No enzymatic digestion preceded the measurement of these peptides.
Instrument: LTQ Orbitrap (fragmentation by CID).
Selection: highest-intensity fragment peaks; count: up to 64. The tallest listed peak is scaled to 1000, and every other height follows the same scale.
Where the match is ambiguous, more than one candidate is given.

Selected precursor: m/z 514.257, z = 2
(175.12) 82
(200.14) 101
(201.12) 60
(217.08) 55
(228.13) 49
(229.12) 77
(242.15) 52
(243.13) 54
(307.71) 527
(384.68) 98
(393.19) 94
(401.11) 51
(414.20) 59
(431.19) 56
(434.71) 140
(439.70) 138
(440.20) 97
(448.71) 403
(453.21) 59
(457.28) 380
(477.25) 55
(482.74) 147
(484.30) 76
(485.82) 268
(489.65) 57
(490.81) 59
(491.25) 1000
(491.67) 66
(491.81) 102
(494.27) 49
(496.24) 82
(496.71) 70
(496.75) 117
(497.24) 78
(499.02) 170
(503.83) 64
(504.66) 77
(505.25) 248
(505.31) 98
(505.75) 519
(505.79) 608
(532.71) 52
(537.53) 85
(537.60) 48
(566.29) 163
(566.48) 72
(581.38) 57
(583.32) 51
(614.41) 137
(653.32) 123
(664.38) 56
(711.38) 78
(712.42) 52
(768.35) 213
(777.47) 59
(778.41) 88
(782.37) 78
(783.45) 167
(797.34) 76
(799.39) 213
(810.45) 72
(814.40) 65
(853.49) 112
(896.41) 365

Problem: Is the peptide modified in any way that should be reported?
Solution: No, none to report.

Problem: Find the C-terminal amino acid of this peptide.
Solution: Leucine or isoleucine, L/I.

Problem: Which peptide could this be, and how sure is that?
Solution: VESHLSDQL 99%

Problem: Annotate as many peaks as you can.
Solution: y7 = 799.39 | b2 +VE = 229.12 | b4 +SH = 453.21 | b5 +L = 566.29 | b6 +S = 653.32 | b7 +D = 768.35 | b7^2 = 384.68 | b8 +Q = 896.41 | b8^2 = 448.71 | y2-18 = 242.15 | y2-17 = 243.13 | y7-17 = 782.37 | b8-18^2 = 439.70 | b8-17^2 = 440.20 | a2 = 201.12 | precursor-18^2 = 505.25 | precursor-17^2 = 505.75